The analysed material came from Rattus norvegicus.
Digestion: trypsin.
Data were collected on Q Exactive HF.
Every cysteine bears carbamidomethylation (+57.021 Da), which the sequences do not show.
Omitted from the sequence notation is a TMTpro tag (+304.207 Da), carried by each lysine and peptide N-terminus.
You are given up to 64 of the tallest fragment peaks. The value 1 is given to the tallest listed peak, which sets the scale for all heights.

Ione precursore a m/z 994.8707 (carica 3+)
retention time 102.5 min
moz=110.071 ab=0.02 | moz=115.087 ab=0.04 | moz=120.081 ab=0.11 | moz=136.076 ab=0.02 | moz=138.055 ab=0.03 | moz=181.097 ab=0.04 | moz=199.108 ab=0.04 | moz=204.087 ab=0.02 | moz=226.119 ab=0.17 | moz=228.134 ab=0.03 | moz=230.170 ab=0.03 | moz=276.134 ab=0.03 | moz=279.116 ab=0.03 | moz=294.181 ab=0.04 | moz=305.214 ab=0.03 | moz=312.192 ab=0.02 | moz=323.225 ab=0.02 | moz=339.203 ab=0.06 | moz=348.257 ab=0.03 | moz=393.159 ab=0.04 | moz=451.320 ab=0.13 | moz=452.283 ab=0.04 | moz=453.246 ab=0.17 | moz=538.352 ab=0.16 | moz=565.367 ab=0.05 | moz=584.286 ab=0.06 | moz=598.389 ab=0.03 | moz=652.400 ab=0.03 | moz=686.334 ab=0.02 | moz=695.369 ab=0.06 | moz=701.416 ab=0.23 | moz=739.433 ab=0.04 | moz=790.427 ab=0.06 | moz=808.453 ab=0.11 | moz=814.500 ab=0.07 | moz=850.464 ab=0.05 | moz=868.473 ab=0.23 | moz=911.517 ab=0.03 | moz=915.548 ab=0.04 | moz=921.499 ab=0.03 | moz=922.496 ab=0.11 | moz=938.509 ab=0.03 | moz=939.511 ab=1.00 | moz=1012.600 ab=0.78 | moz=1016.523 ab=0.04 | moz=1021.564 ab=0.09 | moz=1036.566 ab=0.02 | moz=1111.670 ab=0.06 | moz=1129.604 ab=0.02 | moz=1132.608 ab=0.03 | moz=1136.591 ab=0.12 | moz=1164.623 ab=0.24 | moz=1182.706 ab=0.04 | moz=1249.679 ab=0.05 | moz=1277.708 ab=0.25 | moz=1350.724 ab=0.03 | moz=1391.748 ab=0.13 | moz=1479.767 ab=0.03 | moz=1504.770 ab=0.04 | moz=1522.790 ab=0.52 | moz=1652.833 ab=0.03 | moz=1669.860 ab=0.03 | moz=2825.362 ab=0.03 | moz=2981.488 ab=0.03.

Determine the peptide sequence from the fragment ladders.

The precursor at m/z 994.8707, charge 3+, has a neutral mass of 2981.590 Da.

y-ion ladder, read starting at the C-terminus, from H2O plus a proton (19.018):
y1 451.320: +432.302 = K(+304.21)
y2 538.352: +87.032 = S
y3 701.416: +163.064 = Y
y4 814.500: +113.084 = L/I
y5 915.548: +101.048 = T
y6 1012.600: +97.052 = P
y7 1111.670: +99.070 = V
y8 1182.706: +71.036 = A
How far from the last y ion to MH+? 1799.89 = a gap, not read here

From the N-terminus, the b series, with one proton (1.007) as its origin:
b1 452.283: +451.276 = F with the terminal +304.21
b2 565.367: +113.084 = L/I
b3 652.400: +87.033 = S
b4 739.433: +87.033 = S
b5 868.473: +129.040 = E
b6 939.511: +71.038 = A
b7 1036.566: +97.055 = P
b8 1164.623: +128.057 = Q
b9 1277.708: +113.085 = L/I
b10 1391.748: +114.040 = N
b11 1522.790: +131.042 = M
b12 1669.860: +147.070 = F

Joining the ladders at b 1669.860 and y 1182.706: 131.04 = M

So the match is FLSSEAPQINMFMAVPTIYSK, and its mass works out to 2981.589 Da. The steps do not tell L from I, so the letters chosen there are not shown by the ladders.

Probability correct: 0.99
Fragment ions:
939.511  b6
1012.600  y6
1522.790  b11
1277.708  b9
1164.623  b8
701.416  y3
868.473  b5
453.246  int(PQIN)
226.119  int(PQ)
538.352  y2
1391.748  b10
451.320  y1
120.081  immonium F
814.500  y4
1111.670  y7
339.203  int(PQI)
584.286  int(PQINM)
850.464  b5-H2O
565.367  b2
452.283  b1
1504.770  b11-H2O
915.548  y5
739.433  b4
199.108  int(PT)
393.159  int(NMF)
181.097  int(PT-H2O)
294.181  int(PTI-H2O)
1182.706  y8
305.214  cleaved tag
652.400  b3
228.134  int(IN)
911.517  a6
1652.833  b12-NH3
1669.860  b12
279.116  int(MF)
921.499  b6-H2O
1036.566  b7
136.076  immonium Y
312.192  int(PTI)